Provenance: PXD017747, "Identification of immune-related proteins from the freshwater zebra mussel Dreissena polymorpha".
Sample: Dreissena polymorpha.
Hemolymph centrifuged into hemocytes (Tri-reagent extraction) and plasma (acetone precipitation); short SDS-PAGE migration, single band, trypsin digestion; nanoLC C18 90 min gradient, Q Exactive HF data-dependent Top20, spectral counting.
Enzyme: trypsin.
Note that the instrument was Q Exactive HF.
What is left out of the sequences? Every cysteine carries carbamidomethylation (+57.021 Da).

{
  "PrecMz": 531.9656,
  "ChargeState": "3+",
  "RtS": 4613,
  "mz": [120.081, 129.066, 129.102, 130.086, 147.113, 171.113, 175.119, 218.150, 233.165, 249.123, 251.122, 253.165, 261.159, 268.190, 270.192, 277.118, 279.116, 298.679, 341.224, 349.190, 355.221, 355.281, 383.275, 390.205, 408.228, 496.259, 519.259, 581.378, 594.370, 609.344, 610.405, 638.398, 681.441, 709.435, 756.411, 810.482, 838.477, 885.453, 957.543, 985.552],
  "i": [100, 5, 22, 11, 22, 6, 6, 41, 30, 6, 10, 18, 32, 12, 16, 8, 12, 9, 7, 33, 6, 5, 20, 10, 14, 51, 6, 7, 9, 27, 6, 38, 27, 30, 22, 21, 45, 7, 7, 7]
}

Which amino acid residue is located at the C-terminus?
Lysine (K)

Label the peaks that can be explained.
- 147.113: y(1) +K
- 218.150: y(2) +A
- 349.190: y(3) +M
- 496.259: y(4) +F
- 609.344: y(5) +L
- 756.411: y(6) +F
- 885.453: y(7) +E
- 270.192: b(2) +LR
- 383.275: b(3) +L
- 581.378: b(5) +PT
- 638.398: b(6) +G
- 709.435: b(7) +A
- 355.221: b(7)(2+)
- 838.477: b(8) +E
- 985.552: b(9) +F
- 129.102: y(1)-H2O
- 130.086: y(1)-NH3
- 253.165: b(2)-NH3
- 355.281: a(3)
- 610.405: a(6)
- 681.441: a(7)
- 810.482: a(8)
- 129.066: GA internal
- 233.165: FL-CO internal
- 249.123: EF-CO internal
- 251.122: FM-CO internal
- 261.159: FL internal
- 277.118: EF internal
- 279.116: FM internal
- 390.205: EFL internal
- 408.228: FLF internal
- 120.081: Imm-F

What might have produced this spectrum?
LRLPTGAEFLFMAK
Confidence: 0.99